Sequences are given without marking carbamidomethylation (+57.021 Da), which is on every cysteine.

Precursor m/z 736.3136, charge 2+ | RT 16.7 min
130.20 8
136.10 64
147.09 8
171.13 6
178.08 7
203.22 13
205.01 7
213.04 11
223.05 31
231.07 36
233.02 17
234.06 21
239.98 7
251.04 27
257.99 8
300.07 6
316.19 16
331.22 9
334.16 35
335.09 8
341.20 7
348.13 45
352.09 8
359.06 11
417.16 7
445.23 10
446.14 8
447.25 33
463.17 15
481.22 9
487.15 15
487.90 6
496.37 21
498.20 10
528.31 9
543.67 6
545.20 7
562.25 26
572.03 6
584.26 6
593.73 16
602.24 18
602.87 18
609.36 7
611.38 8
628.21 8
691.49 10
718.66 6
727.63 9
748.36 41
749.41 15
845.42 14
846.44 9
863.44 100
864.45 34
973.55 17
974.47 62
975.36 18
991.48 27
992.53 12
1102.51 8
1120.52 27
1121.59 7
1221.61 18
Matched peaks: y1 +K = 147.09, y2 +S = 234.06, y3 +N = 348.13, y4 +V = 447.25, y5 +D = 562.25, y6 +E = 691.49, y7 +G = 748.36, y8 +N[Deamidated] = 863.44, y9 +Q = 991.48, y9++ = 496.37, y10 +E = 1120.52, y11 +T = 1221.61, y11++ = 611.38, b2 +YS = 251.04, b3 +T = 352.09, b4 +E = 481.22, b5 +Q = 609.36, y1-NH3 = 130.20, y3-NH3 = 331.22, y5-NH3 = 545.20, y8-H2O = 845.42, y10-H2O = 1102.51, b2-H2O = 233.02, b3-H2O = 334.16, b4-H2O = 463.17, a2 = 223.05, p-H2O++ = 727.63, y7 isotope = 749.41, y8-H2O isotope = 846.44, y8 isotope = 864.45, y9 isotope = 992.53, y10 isotope = 1121.59
Likeliest peptide: YSTEQN[Deamidated]GEDVNSK, probability 95%
Precursor mass error: +1.1 ppm | Explained intensity: 60% | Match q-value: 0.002 | Observed mass: 1470.613 Da | Order not shown by the fragments: Y1-S2

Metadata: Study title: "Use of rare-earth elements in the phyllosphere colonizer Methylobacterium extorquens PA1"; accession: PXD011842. Species: Methylorubrum extorquens PA1. The sample: strain: PA1; material: bacterial cells; setting: in planta (Arabidopsis thaliana phyllosphere). Peptides were produced with trypsin as the protease. Fragment spectra were generated by HCD and measured on Orbitrap Fusion. Fragment m/z values are accurate only to about 0.5.